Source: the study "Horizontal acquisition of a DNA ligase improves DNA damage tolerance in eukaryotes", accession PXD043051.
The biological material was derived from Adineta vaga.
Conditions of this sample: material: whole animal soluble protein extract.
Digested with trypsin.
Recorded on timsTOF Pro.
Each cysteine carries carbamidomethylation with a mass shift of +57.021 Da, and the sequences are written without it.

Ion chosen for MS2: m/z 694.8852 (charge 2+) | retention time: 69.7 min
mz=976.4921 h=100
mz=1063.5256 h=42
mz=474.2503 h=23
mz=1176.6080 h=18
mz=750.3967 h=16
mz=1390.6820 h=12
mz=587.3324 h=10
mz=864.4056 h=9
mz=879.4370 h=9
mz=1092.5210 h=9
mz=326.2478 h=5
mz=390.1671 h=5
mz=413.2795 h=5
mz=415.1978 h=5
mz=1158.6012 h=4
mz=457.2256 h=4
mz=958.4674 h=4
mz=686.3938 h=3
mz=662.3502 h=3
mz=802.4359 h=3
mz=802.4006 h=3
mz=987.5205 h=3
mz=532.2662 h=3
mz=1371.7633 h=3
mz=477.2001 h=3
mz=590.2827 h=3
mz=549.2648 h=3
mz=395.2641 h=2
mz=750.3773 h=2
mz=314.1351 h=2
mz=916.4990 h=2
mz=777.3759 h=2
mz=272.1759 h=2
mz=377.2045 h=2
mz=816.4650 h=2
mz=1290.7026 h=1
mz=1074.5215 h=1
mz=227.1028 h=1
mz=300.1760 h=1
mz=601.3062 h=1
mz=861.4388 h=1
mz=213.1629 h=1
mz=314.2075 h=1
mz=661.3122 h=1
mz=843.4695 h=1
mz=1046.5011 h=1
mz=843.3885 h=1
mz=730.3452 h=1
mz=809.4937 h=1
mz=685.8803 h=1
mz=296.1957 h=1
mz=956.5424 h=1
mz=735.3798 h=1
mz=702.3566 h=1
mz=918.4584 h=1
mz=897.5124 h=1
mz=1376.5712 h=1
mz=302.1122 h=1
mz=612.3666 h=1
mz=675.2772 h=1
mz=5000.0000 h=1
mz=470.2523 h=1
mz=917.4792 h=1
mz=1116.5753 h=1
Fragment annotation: {"474.2503": "y4", "587.3324": "y5", "750.3967": "y6", "879.4370": "y7", "976.4921": "y8", "1063.5256": "y9", "532.2662": "y9(2+)", "1176.6080": "y10", "213.1629": "b2", "326.2478": "b3", "413.2795": "b4", "802.4359": "b7", "457.2256": "y4-NH3", "1046.5011": "y9-NH3", "1158.6012": "y10-H2O", "395.2641": "b4-H2O", "897.5124": "b8-H2O", "685.8803": "precursor-H2O(2+)", "227.1028": "int. PE", "296.1957": "int. LLS-H2O", "314.1351": "int. SPE", "314.2075": "int. LLS", "390.1671": "int. PEY", "477.2001": "int. SPEY"}
Candidate sequences:
1. VLLSPEYLPAMR: 0.99
Bonds covered: 7 of 11 | Neutral mass: 1387.756 Da